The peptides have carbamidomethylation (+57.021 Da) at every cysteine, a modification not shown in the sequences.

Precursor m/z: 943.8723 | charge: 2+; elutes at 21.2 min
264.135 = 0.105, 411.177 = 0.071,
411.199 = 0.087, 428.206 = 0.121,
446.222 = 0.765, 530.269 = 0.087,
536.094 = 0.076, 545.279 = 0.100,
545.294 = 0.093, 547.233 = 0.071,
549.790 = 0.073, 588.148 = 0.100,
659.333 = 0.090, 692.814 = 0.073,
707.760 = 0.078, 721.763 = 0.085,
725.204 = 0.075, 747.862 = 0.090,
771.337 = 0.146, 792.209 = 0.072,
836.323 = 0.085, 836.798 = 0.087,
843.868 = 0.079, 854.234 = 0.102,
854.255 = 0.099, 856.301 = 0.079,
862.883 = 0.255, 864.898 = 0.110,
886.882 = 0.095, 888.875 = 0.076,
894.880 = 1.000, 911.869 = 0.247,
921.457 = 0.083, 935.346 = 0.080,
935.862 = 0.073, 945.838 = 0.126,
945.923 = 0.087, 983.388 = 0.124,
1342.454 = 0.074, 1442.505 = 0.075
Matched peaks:
y4	446.222
y5	545.294
y6	659.333
b5	588.148
b6	725.204
b7	854.255
b11	1342.454
y4-H2O	428.206
b9-H3PO4	983.388
p-H3PO4²⁺	894.880
p-CH4SO²⁺	911.869
p-NH3²⁺	935.346
Candidate sequences:
- [-17.0265]-QHS[+79.9663]GDHENLM[+15.9949]NVPSDK, 90%
Mass error: -0.1 ppm
Residues whose order the peaks leave open: Q1-D5, N8-M10, P13-K16

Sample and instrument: Sample: Homo sapiens. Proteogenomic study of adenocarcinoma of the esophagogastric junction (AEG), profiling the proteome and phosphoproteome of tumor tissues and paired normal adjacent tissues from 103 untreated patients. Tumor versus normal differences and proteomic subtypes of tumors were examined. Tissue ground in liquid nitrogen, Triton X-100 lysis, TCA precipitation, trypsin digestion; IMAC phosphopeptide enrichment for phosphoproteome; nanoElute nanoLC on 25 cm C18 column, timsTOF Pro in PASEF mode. Proteins were proteolysed with trypsin.